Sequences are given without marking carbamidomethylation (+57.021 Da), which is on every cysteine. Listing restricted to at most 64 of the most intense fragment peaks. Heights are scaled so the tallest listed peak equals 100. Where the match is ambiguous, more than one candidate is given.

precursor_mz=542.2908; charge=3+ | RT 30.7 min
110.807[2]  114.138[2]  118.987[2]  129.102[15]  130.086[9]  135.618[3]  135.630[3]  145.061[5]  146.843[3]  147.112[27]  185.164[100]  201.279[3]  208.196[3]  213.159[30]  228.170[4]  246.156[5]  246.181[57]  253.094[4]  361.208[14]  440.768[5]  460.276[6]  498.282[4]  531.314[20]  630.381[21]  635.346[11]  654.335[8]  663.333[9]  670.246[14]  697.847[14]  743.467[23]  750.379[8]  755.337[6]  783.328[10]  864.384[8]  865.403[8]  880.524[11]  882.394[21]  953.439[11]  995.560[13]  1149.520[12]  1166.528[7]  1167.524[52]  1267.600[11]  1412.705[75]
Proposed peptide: IVSGGTDN(deam)HLVAVDVK - very high, 99%
Elemental formula: C70H117N19O25 | Theoretical neutral mass: 1623.8468 Da | Precursor mass error: +2.3 ppm | Explained intensity: 74% | Backbone bonds with an ion: 11 of 15 | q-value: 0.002 | Precursor neutral mass: 1623.851 Da | Stretches of unproven order: I1-V2, G4-D7
Annotation:
y1-H2O	129.102
y1-NH3	130.086
SG internal	145.061
y1	147.112
a2	185.164
b2	213.159
y2-H2O	228.170
y2	246.181
N(deam)H internal	253.094
y3	361.208
y8++	440.768
y4	460.276
y9++	498.282
y5	531.314
y6	630.381
y13-H2O++	654.335
y13++	663.333
y14-H2O++	697.847
y7	743.467
b9-H2O	864.384
y8	880.524
b9	882.394
y9	995.560
y14	1412.705

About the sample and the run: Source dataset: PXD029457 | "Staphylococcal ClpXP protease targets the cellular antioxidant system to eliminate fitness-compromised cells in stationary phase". Source organism: Staphylococcus aureus. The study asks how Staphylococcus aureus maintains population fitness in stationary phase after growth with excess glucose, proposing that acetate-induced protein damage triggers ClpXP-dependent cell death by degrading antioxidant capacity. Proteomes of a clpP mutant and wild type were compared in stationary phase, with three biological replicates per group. Enzymatic digestion was performed using trypsin. Note that the instrument was Orbitrap Fusion Lumos.